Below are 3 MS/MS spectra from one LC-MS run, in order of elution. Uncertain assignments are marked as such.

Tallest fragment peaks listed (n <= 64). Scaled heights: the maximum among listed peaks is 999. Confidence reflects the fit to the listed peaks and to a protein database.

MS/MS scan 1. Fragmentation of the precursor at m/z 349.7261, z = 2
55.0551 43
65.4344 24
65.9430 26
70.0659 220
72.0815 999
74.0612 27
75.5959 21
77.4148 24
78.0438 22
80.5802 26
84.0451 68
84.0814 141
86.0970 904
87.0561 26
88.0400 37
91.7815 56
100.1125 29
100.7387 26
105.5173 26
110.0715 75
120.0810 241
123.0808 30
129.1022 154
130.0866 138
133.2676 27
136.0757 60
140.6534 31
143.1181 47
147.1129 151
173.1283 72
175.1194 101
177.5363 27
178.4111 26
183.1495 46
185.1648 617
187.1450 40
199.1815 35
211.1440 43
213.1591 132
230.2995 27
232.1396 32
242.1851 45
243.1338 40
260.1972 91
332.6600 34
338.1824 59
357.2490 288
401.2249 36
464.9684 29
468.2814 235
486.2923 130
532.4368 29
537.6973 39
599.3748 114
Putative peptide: unassigned

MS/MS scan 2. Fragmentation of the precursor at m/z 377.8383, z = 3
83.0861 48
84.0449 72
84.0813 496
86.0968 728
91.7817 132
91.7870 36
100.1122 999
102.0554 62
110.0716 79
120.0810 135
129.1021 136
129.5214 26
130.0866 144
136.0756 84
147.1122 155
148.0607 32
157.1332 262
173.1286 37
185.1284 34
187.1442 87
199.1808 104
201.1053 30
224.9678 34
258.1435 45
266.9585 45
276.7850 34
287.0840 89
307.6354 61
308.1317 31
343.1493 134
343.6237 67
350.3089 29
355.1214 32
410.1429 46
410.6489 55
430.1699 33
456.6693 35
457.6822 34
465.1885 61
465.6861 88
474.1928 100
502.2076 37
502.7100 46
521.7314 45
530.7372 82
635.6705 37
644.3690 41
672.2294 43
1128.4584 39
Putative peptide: none found

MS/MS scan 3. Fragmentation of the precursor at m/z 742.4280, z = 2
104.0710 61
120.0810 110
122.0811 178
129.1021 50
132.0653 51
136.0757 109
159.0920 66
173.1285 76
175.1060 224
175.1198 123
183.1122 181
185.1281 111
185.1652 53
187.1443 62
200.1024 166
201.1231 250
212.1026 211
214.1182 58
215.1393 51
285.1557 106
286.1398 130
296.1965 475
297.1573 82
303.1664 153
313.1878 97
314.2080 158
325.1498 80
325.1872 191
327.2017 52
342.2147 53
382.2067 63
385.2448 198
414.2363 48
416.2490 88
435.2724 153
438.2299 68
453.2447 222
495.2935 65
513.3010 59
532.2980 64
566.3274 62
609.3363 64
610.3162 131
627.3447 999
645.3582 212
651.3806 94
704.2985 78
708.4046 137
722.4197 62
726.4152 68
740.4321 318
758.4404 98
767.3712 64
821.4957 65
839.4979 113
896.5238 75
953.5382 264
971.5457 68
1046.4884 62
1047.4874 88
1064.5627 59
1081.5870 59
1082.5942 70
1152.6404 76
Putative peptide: not identified

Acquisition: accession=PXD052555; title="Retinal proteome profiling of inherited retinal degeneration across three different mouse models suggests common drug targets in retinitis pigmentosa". Source organism: Mus musculus. Experimental condition: material: retina; genotype: Pde6b rd10 homozygous; health: retinitis pigmentosa model; time: postnatal day 38; setting: dark rearing to postnatal day 28, then cyclic light rearing for 9 days; sex: female. The enzyme used for digestion was trypsin. MS instrument: Q Exactive | fragmentation: HCD.